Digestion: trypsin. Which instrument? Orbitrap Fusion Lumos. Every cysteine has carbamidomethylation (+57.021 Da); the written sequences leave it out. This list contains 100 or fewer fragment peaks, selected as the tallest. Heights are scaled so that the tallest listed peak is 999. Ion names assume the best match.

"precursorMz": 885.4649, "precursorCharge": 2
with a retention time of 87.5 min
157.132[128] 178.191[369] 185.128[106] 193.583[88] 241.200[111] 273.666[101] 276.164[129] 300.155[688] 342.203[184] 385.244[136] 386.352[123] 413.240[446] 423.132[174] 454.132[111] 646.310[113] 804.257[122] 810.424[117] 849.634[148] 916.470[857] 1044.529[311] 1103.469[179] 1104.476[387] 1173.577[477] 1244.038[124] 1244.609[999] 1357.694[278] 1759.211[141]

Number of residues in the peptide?
Length: 16 residues.

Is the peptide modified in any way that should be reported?
Negative.

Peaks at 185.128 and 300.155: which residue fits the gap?
The gap comes to 115.027. The residue that fits is aspartate (D), residue mass 115.027.

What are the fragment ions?
m/z 157.132: a2
m/z 185.128: b2
m/z 276.164: y2
m/z 300.155: b3
m/z 342.203: int. IDL
m/z 385.244: a4
m/z 413.240: b4
m/z 916.470: y8
m/z 1044.529: y9
m/z 1173.577: y10
m/z 1244.609: y11
m/z 1357.694: y12

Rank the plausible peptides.
AIDLIAEQPVSEVETR
Estimated probability: 99%

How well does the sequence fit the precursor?
Since the calculated m/z is 885.4676, the error works out to -3.1 ppm.

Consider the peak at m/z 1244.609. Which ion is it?
The ion y11 accounts for m/z 1244.609: the last 11 residues (AEQPVSEVETR), charge 1+.

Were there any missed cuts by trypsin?
No missed sites.

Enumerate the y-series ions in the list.
y2, y8, y9, y10, y11 and y12.